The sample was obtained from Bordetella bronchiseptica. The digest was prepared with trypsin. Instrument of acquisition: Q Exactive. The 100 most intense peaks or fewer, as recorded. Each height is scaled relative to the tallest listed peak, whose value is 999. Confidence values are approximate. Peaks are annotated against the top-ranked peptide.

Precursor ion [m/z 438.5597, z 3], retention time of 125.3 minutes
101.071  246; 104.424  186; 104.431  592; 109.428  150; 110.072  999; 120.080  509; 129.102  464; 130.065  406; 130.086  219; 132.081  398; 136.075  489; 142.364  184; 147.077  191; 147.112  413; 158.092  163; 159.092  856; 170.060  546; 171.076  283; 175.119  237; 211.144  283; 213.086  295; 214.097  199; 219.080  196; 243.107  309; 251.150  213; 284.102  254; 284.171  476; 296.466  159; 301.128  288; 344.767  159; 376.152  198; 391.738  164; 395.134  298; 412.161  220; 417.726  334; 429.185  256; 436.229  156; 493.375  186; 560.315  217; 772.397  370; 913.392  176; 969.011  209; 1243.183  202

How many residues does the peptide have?
The peptide is 10 residues long.

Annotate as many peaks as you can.
- 147.112: y1
- 284.171: y2
- 560.315: y4
- 772.397: y6
- 301.128: b2
- 429.185: b3
- 129.102: y1-H2O
- 130.086: y1-NH3
- 284.102: b2-NH3
- 412.161: b3-NH3
- 376.152: internal PDY
- 101.071: Imm-Q
- 110.072: Imm-H
- 136.075: Imm-Y
- 159.092: Imm-W

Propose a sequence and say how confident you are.
WNQIPDYLHK (prob. 0.99)

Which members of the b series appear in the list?
b2 and b3.

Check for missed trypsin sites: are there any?
It has none.

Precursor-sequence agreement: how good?
The theoretical m/z is 438.5594, which gives an error of +0.6 ppm.